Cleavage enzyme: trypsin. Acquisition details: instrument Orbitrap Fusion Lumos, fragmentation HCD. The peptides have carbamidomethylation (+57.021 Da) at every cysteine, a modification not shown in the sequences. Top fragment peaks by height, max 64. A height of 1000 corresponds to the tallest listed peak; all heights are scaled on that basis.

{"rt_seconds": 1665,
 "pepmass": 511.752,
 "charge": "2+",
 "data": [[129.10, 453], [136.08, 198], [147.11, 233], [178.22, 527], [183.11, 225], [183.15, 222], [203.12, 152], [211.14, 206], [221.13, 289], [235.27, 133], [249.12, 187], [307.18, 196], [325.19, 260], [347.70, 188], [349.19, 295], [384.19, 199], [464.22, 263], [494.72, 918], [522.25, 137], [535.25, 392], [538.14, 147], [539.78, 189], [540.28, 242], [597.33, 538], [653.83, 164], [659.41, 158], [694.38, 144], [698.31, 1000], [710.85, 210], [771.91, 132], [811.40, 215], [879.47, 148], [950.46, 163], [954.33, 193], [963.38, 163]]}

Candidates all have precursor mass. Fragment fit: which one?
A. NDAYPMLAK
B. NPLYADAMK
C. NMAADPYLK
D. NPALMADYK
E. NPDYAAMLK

Answer: B, NPLYADAMK.

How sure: confident, 99%
Marked peaks: 129.10 y1-H2O, 136.08 Y immonium, 147.11 y1, 307.18 b3-H2O, 325.19 b3, 349.19 y3, 464.22 y4, 535.25 y5, 698.31 y6, 811.40 y7